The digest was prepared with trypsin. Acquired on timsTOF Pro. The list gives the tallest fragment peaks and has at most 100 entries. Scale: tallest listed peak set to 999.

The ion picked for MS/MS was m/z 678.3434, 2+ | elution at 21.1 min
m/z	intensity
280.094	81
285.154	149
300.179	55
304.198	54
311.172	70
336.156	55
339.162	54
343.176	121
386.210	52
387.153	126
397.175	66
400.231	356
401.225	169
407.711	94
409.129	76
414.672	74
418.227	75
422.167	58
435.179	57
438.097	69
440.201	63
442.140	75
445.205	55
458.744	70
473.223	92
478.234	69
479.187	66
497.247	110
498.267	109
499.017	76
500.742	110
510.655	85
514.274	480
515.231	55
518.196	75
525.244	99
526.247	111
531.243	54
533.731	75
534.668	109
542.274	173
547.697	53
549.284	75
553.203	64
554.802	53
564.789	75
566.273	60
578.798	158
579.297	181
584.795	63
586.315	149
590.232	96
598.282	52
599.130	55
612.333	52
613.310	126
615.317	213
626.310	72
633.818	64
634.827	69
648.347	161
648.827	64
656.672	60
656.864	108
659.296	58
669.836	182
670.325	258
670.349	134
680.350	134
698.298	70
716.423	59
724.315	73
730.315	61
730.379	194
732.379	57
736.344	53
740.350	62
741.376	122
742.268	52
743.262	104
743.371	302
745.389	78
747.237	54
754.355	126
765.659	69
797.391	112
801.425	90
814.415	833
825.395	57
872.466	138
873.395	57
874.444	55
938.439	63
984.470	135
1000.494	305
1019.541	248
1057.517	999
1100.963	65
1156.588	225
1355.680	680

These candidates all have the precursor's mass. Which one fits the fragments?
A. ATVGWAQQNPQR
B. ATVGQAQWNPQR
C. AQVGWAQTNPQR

C, peptide AQVGWAQTNPQR. The matched b and y ions number 2 for A, 2 for B and 13 for C.

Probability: 99%
Fragment ions:
400.231 → y3+
514.274 → y4+
615.317 → y5+
743.371 → y6+
814.415 → y7+
407.711 → y7++
1000.494 → y8+
1057.517 → y9+
1156.588 → y10+
578.798 → y10++
542.274 → b5+
613.310 → b6+
741.376 → b7+
497.247 → y4-NH3+
797.391 → y7-NH3+
633.818 → y11-H2O++
339.162 → b4-NH3+
525.244 → b5-NH3+
825.395 → b8-NH3+
938.439 → b9-H2O+
669.836 → prec-NH3++
1355.680 → prec+
285.154 → internal QVG
343.176 → internal VGW
579.297 → y10++ 13C